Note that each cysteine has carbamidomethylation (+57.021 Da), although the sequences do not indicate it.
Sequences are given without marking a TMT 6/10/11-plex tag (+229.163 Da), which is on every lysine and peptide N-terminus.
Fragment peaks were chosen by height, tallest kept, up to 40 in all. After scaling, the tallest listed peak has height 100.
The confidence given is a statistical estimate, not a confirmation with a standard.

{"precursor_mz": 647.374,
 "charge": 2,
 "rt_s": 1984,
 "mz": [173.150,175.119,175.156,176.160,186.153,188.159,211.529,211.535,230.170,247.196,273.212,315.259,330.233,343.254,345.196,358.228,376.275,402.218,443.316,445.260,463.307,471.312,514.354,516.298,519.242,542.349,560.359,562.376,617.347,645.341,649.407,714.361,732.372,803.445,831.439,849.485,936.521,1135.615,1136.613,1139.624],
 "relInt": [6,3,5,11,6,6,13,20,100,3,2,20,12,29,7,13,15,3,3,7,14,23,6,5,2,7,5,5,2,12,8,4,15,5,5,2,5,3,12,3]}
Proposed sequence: QSAESVSK
Confidence: 99%
Formula: C49[13C]8H98N12[15N]2O19
Monoisotopic mass: 1292.7342 Da
Explained intensity: 54%
Observed mass: 1292.733 Da
Annotation: tag ion (230.170), a1 (330.233), b1 (358.228), y1 (376.275), b2 (445.260), y2 (463.307), b3 (516.298), y3 (562.376), a4 (617.347), b4 (645.341), y4 (649.407), b5-18 (714.361), b5 (732.372), a6 (803.445), b6 (831.439), y6 (849.485), y7 (936.521)

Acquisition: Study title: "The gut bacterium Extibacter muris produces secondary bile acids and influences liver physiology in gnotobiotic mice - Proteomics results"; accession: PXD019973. Sample organism: Mus musculus. Experimental condition: material: liver. Proteolysis: trypsin. Measurements were performed with Q Exactive HF as the instrument.